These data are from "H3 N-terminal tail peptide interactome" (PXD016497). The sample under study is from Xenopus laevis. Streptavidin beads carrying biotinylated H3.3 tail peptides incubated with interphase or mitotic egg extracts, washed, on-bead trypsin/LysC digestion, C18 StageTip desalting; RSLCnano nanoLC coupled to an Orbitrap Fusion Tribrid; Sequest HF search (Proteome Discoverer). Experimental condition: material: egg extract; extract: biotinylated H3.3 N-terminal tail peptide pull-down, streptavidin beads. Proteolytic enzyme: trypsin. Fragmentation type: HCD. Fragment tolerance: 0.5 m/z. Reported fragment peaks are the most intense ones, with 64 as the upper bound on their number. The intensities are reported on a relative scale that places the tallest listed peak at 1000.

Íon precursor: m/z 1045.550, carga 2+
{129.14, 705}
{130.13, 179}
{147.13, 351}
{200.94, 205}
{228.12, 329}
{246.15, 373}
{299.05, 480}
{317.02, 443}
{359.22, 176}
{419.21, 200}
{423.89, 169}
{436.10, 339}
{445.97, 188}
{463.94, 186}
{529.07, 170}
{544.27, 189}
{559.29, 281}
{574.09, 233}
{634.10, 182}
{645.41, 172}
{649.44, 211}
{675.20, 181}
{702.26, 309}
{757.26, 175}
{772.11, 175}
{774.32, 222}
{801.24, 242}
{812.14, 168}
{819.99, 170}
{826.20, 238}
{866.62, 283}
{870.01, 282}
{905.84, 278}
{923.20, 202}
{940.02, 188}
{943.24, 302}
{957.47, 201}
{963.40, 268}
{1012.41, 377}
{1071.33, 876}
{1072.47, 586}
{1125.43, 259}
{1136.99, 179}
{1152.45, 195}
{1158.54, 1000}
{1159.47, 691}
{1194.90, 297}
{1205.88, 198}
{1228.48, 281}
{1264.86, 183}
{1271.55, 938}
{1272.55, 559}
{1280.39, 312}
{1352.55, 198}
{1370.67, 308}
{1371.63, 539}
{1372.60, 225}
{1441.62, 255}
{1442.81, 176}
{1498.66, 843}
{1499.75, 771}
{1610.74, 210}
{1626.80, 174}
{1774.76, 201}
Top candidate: SASAFQGAVISPHYDSLLVK - 0.99
Monoisotopic mass: 2089.0844 Da
Intensity explained: 62%
Backbone bonds with an ion: 11 of 19
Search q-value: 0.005
Precursor neutral mass: 2089.085 Da
Order taken from the database: S1-A4, P12-D15, S16-L17, L18-V19
Explained peaks:
ion	m/z
y(1)-H2O	129.14
y(1)	147.13
y(2)-H2O or b(3)-H2O	228.12
y(2) or b(3)	246.15
b(4)-H2O	299.05
b(4)	317.02
y(3)	359.22
a(5)	436.10
b(5)-H2O	445.97
b(5)	463.94
y(5)	559.29
b(6)-H2O	574.09
b(7)	649.44
b(8)-H2O	702.26
b(9)-H2O	801.24
b(17)++	866.62
y(17)++ or b(18)++	923.20
y(8)-NH3 or y(18)-H2O++	957.47
y(9)	1071.33
y(9) 13C	1072.47
y(10)	1158.54
y(10) 13C	1159.47
y(11)	1271.55
y(11) 13C	1272.55
y(12)	1370.67
y(13)	1441.62
y(13) 13C	1442.81
y(14)	1498.66
y(14) 13C	1499.75
y(15)	1626.80